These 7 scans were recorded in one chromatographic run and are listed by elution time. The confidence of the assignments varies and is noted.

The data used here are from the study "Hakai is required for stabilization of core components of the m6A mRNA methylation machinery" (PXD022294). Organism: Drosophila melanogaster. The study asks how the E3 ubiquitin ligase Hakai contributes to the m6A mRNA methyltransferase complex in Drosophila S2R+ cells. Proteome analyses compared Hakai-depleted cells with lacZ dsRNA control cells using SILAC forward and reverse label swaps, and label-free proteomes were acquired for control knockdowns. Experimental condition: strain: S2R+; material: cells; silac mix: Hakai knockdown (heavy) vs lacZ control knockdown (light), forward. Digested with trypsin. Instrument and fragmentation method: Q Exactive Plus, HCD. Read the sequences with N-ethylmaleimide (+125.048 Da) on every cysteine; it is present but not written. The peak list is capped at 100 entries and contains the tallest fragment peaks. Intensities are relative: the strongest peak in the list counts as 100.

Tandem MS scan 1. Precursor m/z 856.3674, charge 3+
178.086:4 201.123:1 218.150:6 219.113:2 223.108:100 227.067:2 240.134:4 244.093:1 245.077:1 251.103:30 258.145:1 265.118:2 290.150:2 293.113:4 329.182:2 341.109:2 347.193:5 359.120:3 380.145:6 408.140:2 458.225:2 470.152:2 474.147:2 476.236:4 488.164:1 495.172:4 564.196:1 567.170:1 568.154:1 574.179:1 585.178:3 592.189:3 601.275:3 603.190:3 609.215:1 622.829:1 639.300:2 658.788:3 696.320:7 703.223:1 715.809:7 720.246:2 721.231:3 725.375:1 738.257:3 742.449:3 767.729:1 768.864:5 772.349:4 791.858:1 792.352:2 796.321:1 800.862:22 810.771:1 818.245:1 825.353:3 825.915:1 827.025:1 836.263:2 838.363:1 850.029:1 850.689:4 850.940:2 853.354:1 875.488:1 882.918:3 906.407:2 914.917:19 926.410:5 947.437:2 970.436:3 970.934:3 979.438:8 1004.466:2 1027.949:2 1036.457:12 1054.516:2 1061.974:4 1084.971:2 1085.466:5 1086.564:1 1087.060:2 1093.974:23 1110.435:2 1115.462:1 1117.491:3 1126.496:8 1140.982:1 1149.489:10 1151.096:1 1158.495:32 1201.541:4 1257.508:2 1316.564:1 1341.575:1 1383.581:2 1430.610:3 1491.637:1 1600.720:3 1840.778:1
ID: SYEDNEDLGLNDM[Oxidation]KTEGYEEKA with an M+1 precursor (prob. 0.99)
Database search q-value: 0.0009
Species: Drosophila melanogaster
Observed mass: 2566.080 Da (M+1 peak)
Fragment matches: y2+ (218.150), y3+ (347.193), y4+ (476.236), y5+ (639.300), y6+ (696.320), y8+ (926.410), y10+ (1201.541), y10++ (601.275), y11+ (1316.564), y11++ (658.788), y12+ (1430.610), y12++ (715.809), y13++ (772.349), y14+ (1600.720), y14++ (800.862), y16++ (914.917), y17++ (979.438), y18++ (1036.457), y19++ (1093.974), y20++ (1158.495), y21+++ (827.025), b2+ (251.103), b3+ (380.145), b4+ (495.172), b5+ (609.215), b6+ (738.257), y2-NH3+ (201.123), y3-H2O+ (329.182), y4-H2O+ (458.225), y14-CH4SO++ (768.864), y14-H2O++ (791.858), y14-NH3++ (792.352), y16-CH4SO++ (882.918), y16-NH3++ (906.407), y17-CH4SO++ (947.437), y17-H2O++ (970.436), y17-NH3++ (970.934), y18-CH4SO++ (1004.466), y18-NH3++ (1027.949), y19-CH4SO++ (1061.974), y19-H2O++ (1084.971), y19-NH3++ (1085.466), y20-CH4SO++ (1126.496), y20-H2O++ (1149.489), b5-NH3+ (592.189), b6-H2O+ (720.246), b6-NH3+ (721.231), b7-NH3+ (836.263), a2+ (223.108), precursor-H2O+++ (850.029), internal ED-H2O (227.067), internal EK-H2O (240.134), internal NE (244.093), internal ED (245.077), internal EK (258.145), internal YE-CO (265.118), internal YE (293.113), internal EDN-H2O (341.109), internal EDN (359.120), internal YED (408.140), internal DNED (474.147), internal EDNE (488.164)

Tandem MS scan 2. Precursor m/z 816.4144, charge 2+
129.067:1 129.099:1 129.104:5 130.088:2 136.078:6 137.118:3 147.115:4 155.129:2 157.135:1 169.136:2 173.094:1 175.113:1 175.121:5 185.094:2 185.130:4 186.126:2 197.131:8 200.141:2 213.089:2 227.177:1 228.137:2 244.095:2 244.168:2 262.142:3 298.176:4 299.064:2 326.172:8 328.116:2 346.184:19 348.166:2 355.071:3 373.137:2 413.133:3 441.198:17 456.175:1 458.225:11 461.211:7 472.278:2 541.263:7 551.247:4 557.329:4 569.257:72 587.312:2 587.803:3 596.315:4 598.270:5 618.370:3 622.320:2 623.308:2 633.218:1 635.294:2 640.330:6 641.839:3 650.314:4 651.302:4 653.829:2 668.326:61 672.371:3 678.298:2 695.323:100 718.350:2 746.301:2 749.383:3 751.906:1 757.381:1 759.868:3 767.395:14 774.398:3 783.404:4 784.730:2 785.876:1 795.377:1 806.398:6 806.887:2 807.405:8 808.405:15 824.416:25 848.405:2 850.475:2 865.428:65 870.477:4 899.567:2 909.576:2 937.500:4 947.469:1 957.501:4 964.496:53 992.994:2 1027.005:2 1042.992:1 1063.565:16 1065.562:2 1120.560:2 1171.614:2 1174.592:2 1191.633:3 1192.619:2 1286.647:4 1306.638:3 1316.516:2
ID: [Delta:H(2)C(2)]-LGEDQVVGLPHDGNR (prob. 0.70)
Observed mass: 1630.814 Da
Fragment matches: y1+ (175.121), y3+ (346.184), y4+ (461.211), y5+ (598.270), y6+ (695.323), y7+ (808.405), y8+ (865.428), y9+ (964.496), y10+ (1063.565), y11+ (1191.633), y11++ (596.315), y12++ (653.829), y13++ (718.350), b2+ (197.131), b3+ (326.172), b4+ (441.198), b5+ (569.257), b6+ (668.326), b7+ (767.395), b8+ (824.416), b9+ (937.500), b11+ (1171.614), b12+ (1286.647), y6-NH3+ (678.298), y8-NH3+ (848.405), y9-NH3+ (947.469), y11-NH3+ (1174.592), y11-H2O++ (587.312), y11-NH3++ (587.803), b5-H2O+ (551.247), b6-H2O+ (650.314), b6-NH3+ (651.302), b7-H2O+ (749.383), b8-H2O+ (806.398), a2+ (169.136), a3+ (298.176), a5+ (541.263), a6+ (640.330), precursor-H2O++ (807.405), internal QV-CO (200.141), internal QV (228.137), internal DQ (244.095), internal EDQ (373.137)

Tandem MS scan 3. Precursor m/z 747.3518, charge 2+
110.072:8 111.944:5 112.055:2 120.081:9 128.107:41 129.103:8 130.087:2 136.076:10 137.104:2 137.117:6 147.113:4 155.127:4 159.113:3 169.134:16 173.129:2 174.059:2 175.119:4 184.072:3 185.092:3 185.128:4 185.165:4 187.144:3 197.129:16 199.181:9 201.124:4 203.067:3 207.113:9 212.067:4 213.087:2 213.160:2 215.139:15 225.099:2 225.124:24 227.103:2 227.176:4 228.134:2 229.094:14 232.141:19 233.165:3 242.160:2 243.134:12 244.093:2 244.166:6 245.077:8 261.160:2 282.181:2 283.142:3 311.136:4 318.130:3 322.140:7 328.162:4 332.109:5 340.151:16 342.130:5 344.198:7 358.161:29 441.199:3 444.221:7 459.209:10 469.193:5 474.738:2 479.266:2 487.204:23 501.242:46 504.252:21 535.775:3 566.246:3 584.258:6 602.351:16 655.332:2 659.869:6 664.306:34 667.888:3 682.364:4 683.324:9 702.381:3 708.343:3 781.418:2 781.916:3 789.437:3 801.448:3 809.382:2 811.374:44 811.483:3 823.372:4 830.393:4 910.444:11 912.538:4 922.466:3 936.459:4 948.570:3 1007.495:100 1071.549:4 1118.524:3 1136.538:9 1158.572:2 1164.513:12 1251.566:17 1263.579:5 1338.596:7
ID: [Acetyl]-LSDEPVFYGPDGR (prob. 0.85)
Mass error: +3.8 ppm
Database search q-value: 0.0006
Species: Drosophila melanogaster
Observed mass: 1492.689 Da
Fragment matches: y1+ (175.119), y2+ (232.141), y4+ (444.221), y5+ (501.242), y6+ (664.306), y7+ (811.374), y8+ (910.444), y9+ (1007.495), y9++ (504.252), y10+ (1136.538), y11+ (1251.566), y12+ (1338.596), b2+ (243.134), b3+ (358.161), b4+ (487.204), b5+ (584.258), b6+ (683.324), b7+ (830.393), y10-H2O+ (1118.524), b2-H2O+ (225.124), b3-H2O+ (340.151), b4-H2O+ (469.193), b5-H2O+ (566.246), a1+ (128.107), a2+ (215.139), a4+ (459.209), a6+ (655.332), internal PV-CO (169.134), internal PD-CO (185.092), internal PV (197.129), internal SD (203.067), internal PD (213.087), internal EP (227.103), internal DE (245.077), internal SDE (332.109), internal DEP (342.130), internal PVF (344.198), internal DEPV (441.199), immonium F (120.081), immonium Y (136.076)

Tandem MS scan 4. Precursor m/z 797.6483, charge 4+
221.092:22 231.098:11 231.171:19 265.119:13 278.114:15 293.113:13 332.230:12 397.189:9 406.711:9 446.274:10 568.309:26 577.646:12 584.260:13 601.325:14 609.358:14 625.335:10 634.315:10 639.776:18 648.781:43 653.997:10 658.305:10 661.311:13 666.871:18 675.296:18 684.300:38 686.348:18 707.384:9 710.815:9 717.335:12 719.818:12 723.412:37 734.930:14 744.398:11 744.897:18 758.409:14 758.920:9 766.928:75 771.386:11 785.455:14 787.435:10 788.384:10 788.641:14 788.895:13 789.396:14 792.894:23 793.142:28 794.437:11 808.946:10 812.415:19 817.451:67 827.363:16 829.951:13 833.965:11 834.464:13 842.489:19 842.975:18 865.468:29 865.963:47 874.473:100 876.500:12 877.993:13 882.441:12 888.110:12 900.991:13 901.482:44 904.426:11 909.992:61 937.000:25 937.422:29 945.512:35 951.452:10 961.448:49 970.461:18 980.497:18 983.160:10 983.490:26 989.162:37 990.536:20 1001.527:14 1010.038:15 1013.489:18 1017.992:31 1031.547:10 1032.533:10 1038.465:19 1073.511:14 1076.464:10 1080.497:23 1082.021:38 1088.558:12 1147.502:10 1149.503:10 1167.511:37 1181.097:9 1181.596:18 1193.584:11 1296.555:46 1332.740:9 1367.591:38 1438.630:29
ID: GYGFVHFETEEAANTSIDKVNGM[Oxidation]LLNGKK with an M+2 precursor (prob. 0.99)
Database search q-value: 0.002
Species: Drosophila melanogaster
Observed mass: 3186.564 Da (M+2 peak)
Fragment matches: y3+ (332.230), y4+ (446.274), y8+ (876.500), y9+ (990.536), y11++ (609.358), y12+ (1332.740), y12++ (666.871), y13++ (723.412), y14++ (766.928), y15++ (817.451), y16++ (874.473), y17++ (909.992), y18++ (945.512), y19++ (1010.038), y24+++ (888.110), y27+++ (989.162), b2+ (221.092), b3+ (278.114), b6+ (661.311), b8+ (937.422), b9+ (1038.465), b10+ (1167.511), b10++ (584.260), b11+ (1296.555), b11++ (648.781), b12+ (1367.591), b12++ (684.300), b13+ (1438.630), b13++ (719.818), b15++ (827.363), y14-CH4SO++ (734.930), y14-NH3++ (758.409), y15-CH4SO++ (785.455), y15-NH3++ (808.946), y16-H2O++ (865.468), y16-NH3++ (865.963), y17-CH4SO++ (877.993), y17-H2O++ (900.991), y17-NH3++ (901.482), y18-NH3++ (937.000), y19-NH3++ (1001.527), b10-H2O+ (1149.503), b11-H2O++ (639.776), b12-H2O++ (675.296), b13-H2O++ (710.815), precursor-NH3++++ (792.894), internal ET (231.098), precursor-NH3++++ isotope (793.142)

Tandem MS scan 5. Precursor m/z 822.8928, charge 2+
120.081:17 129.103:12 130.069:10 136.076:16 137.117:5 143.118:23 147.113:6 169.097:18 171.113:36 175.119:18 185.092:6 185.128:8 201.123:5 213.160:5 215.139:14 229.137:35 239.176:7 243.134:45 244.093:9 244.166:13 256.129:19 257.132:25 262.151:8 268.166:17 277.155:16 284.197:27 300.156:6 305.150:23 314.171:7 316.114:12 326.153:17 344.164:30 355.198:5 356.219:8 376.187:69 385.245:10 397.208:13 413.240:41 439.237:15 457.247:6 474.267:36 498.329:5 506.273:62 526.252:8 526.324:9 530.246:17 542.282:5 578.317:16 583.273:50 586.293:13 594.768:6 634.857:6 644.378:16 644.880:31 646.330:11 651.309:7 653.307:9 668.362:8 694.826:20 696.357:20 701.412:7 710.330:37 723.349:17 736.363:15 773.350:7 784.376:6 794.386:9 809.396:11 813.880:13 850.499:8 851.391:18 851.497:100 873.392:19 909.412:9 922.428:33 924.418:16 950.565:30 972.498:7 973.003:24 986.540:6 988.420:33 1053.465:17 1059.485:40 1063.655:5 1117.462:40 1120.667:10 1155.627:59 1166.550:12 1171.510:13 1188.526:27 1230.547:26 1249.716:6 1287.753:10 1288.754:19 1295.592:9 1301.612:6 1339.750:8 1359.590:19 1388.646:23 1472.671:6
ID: [Delta:H(2)C(2)]-VMSIEHADFDGIER (prob. 0.50)
Observed mass: 1643.771 Da
Fragment matches: y1+ (175.119), y4+ (474.267), y6+ (736.363), y7+ (851.391), y8+ (922.428), y9+ (1059.485), y9++ (530.246), y10+ (1188.526), y10++ (594.768), y11+ (1301.612), y11++ (651.309), y12+ (1388.646), y12++ (694.826), b2+ (257.132), b3+ (344.164), b4+ (457.247), b5+ (586.293), b6+ (723.349), b7+ (794.386), b8+ (909.412), b10+ (1171.510), b3-H2O+ (326.153), b4-H2O+ (439.237), a2+ (229.137), precursor-H2O++ (813.880), internal GIE (300.156), immonium F (120.081)

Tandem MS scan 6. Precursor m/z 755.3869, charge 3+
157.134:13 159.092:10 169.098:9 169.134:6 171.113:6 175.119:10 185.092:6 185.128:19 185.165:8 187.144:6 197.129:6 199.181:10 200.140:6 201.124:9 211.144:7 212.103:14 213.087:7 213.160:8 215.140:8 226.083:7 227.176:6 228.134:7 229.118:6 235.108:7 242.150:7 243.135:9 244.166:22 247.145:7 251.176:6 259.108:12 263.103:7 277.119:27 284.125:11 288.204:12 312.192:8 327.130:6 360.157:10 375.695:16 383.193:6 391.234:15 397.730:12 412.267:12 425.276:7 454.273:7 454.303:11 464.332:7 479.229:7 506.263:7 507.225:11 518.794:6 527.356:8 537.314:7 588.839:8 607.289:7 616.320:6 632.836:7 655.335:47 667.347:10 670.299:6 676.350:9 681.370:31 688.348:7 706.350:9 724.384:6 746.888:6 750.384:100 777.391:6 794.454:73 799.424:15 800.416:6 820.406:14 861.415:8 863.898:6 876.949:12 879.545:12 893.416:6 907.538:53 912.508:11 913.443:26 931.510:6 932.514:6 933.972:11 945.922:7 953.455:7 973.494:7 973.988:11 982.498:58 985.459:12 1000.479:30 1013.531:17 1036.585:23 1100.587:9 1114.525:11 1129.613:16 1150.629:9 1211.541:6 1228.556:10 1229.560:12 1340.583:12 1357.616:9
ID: ALARPGDLIQ[Deamidated]NNSYPFDFPK (prob. 0.95)
Mass error: +5.1 ppm
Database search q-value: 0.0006
Species: Drosophila melanogaster
Observed mass: 2263.139 Da
Fragment matches: y2+ (244.166), y3+ (391.234), y4+ (506.263), y6+ (750.384), y6++ (375.695), y7+ (913.443), y8+ (1000.479), y9+ (1114.525), y10+ (1228.556), y11+ (1357.616), b2+ (185.128), b4+ (412.267), b7+ (681.370), b8+ (794.454), b8++ (397.730), b9+ (907.538), b9++ (454.273), b10+ (1036.585), b10++ (518.794), b11+ (1150.629), b12++ (632.836), b13++ (676.350), y10-NH3+ (1211.541), y11-NH3+ (1340.583), y11-H2O++ (670.299), b13-H2O++ (667.347), a2+ (157.134), a9+ (879.545), internal LI-CO (199.181), internal DL-CO (201.124), internal IQ[Deamidated]-CO (215.140), internal LI (227.176), internal DL (229.118), internal FD-CO (235.108), internal IQ[Deamidated] (243.135), internal FD (263.103), internal PFD (360.157), internal PGDL (383.193), internal PFDF (507.225), y10+ isotope (1229.560)

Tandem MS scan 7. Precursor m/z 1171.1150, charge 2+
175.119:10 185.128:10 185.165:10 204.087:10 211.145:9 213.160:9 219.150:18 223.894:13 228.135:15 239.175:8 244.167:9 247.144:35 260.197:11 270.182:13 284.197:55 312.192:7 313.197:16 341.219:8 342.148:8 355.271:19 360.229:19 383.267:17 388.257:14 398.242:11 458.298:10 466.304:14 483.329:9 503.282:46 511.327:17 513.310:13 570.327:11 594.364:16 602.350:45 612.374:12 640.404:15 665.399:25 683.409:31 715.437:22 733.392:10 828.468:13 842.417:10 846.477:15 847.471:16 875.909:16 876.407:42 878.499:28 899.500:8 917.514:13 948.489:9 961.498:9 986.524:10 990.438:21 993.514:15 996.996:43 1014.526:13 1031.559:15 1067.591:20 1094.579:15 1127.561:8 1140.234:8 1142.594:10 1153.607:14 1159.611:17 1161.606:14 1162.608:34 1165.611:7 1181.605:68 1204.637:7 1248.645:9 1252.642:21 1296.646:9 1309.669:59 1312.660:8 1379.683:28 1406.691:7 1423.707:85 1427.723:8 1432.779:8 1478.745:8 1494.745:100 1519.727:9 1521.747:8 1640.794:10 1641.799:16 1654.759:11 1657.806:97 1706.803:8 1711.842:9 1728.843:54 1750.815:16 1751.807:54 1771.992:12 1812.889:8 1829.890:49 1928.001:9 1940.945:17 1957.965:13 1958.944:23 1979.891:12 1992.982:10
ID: LGLVQTAYANGASTDYIVDQLK with an M+1 precursor (prob. 0.99)
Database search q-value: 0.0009
Species: Drosophila melanogaster
Observed mass: 2340.215 Da (M+1 peak)
Fragment matches: y2+ (260.197), y3+ (388.257), y4+ (503.282), y5+ (602.350), y6+ (715.437), y7+ (878.499), y9+ (1094.579), y10+ (1181.605), y11+ (1252.642), y12+ (1309.669), y13+ (1423.707), y14+ (1494.745), y15+ (1657.806), y16+ (1728.843), y17+ (1829.890), y18+ (1957.965), b3+ (284.197), b4+ (383.267), b5+ (511.327), b6+ (612.374), b7+ (683.409), b8+ (846.477), b9+ (917.514), b10+ (1031.559), b12+ (1159.611), y13-NH3+ (1406.691), y15-NH3+ (1640.794), y18-NH3+ (1940.945), b6-H2O+ (594.364), b7-H2O+ (665.399), b8-H2O+ (828.468), b9-H2O+ (899.500), b10-NH3+ (1014.526), b12-NH3+ (1142.594), a4+ (355.271), a5+ (483.329), precursor-H2O++ (1161.606), internal LV-CO (185.165), internal LV (213.160), internal VQ (228.135), internal GLV (270.182), internal LVQ (341.219), internal GLVQ (398.242), y15-NH3+ isotope (1641.799)